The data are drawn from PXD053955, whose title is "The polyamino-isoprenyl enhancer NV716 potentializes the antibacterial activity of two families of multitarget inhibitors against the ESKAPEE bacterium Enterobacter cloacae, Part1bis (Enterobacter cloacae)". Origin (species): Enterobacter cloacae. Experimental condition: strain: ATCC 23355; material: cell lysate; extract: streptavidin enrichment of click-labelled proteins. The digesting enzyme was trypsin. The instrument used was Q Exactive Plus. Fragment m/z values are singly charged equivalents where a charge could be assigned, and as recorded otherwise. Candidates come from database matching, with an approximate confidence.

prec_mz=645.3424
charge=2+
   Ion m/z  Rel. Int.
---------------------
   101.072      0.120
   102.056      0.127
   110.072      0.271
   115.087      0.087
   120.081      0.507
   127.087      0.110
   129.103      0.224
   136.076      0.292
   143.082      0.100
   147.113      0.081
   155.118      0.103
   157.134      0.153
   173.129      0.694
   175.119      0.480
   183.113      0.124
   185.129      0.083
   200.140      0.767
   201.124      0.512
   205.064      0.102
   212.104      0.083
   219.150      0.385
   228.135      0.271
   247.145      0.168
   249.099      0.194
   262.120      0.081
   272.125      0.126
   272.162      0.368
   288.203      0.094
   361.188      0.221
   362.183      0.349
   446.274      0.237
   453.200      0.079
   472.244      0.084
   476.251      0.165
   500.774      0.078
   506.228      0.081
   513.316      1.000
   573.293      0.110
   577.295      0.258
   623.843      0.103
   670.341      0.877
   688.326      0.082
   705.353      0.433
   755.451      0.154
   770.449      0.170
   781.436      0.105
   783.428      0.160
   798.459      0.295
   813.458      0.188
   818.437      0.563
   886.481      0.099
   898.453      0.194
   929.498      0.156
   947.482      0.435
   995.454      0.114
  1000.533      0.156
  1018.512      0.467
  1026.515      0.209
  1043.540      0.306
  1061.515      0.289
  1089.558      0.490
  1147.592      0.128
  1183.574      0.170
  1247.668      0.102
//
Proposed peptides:
  VFNMNK[Carbamyl]PGALR (90%)
Modifications: carbamylation on K6; Formula: C56H92N18O15S; Calculated monoisotopic mass: 1288.6710 Da; Bonds covered: 6 of 10; Protein: Uridylate kinase (pyrH, A0ABD0BVX8); Position in protein: 217-227; Neutral mass: 1288.670 Da
Fragment matches:
175.12 → y1
288.20 → y2
513.32 → y5
798.46 → y7
929.50 → y8
1043.54 → y9
247.15 → b2
361.19 → b3
781.44 → y7-17
1026.52 → y9-17
219.15 → a2
120.08 → imm F
Likely co-fragmented peptide: SLAAEIQTSVDR/2 at m/z 645.34, with b2 201.12, b3 272.16, b5 472.24, y4 476.25, y5 577.30, y6 705.35, y7 818.44, y8 947.48, b10 1000.53, y9 1018.51, y10 1089.56